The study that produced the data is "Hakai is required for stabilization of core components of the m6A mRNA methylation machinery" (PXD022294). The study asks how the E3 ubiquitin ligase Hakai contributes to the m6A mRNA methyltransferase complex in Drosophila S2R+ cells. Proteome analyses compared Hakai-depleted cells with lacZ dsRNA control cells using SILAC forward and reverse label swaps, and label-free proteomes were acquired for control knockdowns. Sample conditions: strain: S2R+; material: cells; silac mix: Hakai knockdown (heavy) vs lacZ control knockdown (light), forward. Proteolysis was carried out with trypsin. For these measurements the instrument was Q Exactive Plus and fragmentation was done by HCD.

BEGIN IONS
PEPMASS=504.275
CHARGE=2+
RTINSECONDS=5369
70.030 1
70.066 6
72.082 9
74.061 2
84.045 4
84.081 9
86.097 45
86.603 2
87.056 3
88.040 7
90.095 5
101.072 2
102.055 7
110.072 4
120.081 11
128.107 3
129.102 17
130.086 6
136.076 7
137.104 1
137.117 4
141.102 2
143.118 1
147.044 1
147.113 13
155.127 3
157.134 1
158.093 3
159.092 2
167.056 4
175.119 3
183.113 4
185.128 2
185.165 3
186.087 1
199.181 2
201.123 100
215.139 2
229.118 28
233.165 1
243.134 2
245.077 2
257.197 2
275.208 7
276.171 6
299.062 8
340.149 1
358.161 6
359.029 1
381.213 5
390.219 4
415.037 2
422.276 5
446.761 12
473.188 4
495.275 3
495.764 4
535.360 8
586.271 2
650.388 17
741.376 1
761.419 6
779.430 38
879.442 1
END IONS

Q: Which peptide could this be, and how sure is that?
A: DLEDLFKK (very high, 99%)

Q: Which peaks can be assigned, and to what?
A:
| m/z | ion |
|---|---|
| 147.113 | y1 +K |
| 275.208 | y2 +K |
| 422.276 | y3 +F |
| 535.360 | y4 +L |
| 650.388 | y5 +D |
| 779.430 | y6 +E |
| 390.219 | y6++ |
| 446.761 | y7++ +L |
| 229.118 | b2 +DL |
| 358.161 | b3 +E |
| 473.188 | b4 +D |
| 586.271 | b5 +L |
| 129.102 | y1-H2O |
| 130.086 | y1-NH3 |
| 257.197 | y2-H2O |
| 761.419 | y6-H2O |
| 381.213 | y6-H2O++ |
| 340.149 | b3-H2O |
| 88.040 | a1 |
| 201.123 | a2 |
| 495.764 | precursor-NH3++ |
| 215.139 | int(LE-CO) |
| 243.134 | int(LE) |
| 245.077 | int(ED) |
| 276.171 | int(FK) |
| 84.045 | immonium E-H2O |
| 84.081 | immonium K-NH3 |
| 86.097 | immonium L/I |
| 102.055 | immonium E |
| 120.081 | immonium F |

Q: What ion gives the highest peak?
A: The signal at m/z 201.123 corresponds to a2, namely the first 2 residues (DL), charge 1+, minus CO.

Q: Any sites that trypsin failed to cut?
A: 1, on the C-terminal side of K7.

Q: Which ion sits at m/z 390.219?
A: m/z 390.219 is labelled y6++, which refers to the last 6 residues (EDLFKK), charge 2+.

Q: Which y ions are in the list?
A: y1, y2, y3, y4, y5, y6 and y7.